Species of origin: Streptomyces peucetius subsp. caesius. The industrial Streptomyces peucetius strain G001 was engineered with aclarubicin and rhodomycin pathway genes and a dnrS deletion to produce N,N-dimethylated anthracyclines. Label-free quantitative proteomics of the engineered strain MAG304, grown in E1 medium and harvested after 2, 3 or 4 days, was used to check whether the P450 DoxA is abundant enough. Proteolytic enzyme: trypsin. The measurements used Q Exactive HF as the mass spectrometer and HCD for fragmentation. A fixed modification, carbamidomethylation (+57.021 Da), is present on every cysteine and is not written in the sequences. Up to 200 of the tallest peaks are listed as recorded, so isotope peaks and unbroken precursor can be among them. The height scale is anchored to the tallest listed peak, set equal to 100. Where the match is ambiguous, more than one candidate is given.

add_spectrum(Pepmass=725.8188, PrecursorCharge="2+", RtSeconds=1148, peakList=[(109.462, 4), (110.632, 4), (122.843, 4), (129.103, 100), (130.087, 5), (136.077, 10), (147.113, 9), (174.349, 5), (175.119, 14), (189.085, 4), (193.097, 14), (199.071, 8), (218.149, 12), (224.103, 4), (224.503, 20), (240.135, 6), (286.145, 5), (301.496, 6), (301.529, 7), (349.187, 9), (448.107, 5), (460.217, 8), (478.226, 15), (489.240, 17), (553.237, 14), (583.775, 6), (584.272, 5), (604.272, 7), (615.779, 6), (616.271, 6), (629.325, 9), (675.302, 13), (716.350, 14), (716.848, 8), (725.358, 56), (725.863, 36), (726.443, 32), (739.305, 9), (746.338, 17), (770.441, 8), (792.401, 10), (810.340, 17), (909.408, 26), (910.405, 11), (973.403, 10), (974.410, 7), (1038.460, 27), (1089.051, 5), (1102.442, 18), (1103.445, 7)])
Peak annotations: 136.077 [immonium Y], 175.119 [y1], 193.097 [a2], 349.187 [b3], 460.217 [b4-H2O], 478.226 [b4], 489.240 [y5-CH4SO], 553.237 [y5], 583.775 [y11-CH4SO²⁺], 584.272 [int YKEY], 604.272 [y6-CH4SO], 615.779 [y11²⁺], 675.302 [y7-CH4SO], 739.305 [y7], 746.338 [y8-CH4SO], 810.340 [y8], 909.408 [y9-CH4SO], 910.405 [y9-CH4SO 13C], 973.403 [y9], 974.410 [y9 13C], 1102.442 [b10], 1103.445 [b10 13C]
Matches:
* GYKEYAADGM(+15.99)SSR [99%]
Chemical formula: C60H91N17O23S; Matched intensity: 38%; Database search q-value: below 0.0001